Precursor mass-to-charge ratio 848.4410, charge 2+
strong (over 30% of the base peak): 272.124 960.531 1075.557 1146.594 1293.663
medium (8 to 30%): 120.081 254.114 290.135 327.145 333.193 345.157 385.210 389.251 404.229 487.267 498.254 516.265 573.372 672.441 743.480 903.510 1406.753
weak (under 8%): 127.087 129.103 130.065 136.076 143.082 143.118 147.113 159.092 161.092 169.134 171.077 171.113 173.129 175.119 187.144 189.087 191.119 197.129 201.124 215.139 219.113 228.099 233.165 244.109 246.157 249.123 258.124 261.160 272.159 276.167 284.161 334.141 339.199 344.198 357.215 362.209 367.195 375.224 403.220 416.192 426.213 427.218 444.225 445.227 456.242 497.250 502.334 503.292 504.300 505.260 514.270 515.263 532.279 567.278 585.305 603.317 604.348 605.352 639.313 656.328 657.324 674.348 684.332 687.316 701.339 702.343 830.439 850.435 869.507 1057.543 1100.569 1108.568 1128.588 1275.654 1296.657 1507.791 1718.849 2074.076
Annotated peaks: 175.119 is y(1) +R; 276.167 is y(2) +T; 389.251 is y(3) +L; 502.334 is y(4) +L; 573.372 is y(5) +A; 672.441 is y(6) +V; 743.480 is y(7) +A; 903.510 is y(8) +C(+57.02); 960.531 is y(9) +G; 1075.557 is y(10) +D; 1146.594 is y(11) +A; 1293.663 is y(12) +F; 1406.753 is y(13) +L; 1507.791 is y(14) +T; 189.087 is b(2) +TS; 290.135 is b(3) +T; 403.220 is b(4) +L; 1057.543 is y(10)-H2O; 1128.588 is y(11)-H2O; 1275.654 is y(12)-H2O; 171.077 is b(2)-H2O; 272.124 is b(3)-H2O; 385.210 is b(4)-H2O; 532.279 is b(5)-H2O; 603.317 is b(6)-H2O; 161.092 is a(2); 375.224 is a(4); 143.118 is int. AV-CO; 171.113 is int. AV; 187.144 is int. TL-CO; 191.119 is int. FA-CO; 197.129 is int. TL-H2O; 215.139 is int. TL; 219.113 is int. FA; 233.165 is int. LF-CO; 261.160 is int. LF; 334.141 is int. FAD; 344.198 is int. TLF-H2O; 362.209 is int. TLF; 120.081 is F immonium
Candidate: TSTLFADGC(+57.02)AVALLTR
Certainty: 0.99
PTMs: carbamidomethylation on C9 | Share of listed intensity explained: 66% | Cleavages seen: 14 of 15 | Protein match: 2-heptyl-4(1H)-quinolone synthase subunit PqsC (pqsC, Q9I4X1) | Residues: 169-184 | Residues whose order the peaks leave open: T1-S2

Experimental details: Sample source (organism): Pseudomonas aeruginosa BWHPSA046. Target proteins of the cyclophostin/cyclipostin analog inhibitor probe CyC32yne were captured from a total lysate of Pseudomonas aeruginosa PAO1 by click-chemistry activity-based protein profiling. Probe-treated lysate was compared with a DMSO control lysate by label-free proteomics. Sample details: strain: PAO1; material: total cell lysate; extract: streptavidin enrichment of desthiobiotin-clicked proteins. Proteolysis was carried out with trypsin. The spectra were recorded on Q Exactive Plus. Note that fragments of known charge are reported as if singly charged.